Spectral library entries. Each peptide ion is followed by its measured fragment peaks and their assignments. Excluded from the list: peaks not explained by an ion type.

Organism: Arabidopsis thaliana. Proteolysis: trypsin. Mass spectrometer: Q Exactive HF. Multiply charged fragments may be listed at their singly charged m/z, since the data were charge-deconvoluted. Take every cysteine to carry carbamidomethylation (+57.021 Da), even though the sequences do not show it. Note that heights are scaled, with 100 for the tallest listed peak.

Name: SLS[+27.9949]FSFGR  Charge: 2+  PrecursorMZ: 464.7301
86.097	26	immonium L/I
120.081	13	immonium F
173.128	100	a2
175.119	4	y1
201.123	23	b2
232.141	2	y2
235.107	2	internal FS
316.150	4	b3
379.207	3	y3
613.309	9	y5
710.324	5	y6-H2O
728.336	49	y6
Confidence in the match: highly likely, 90%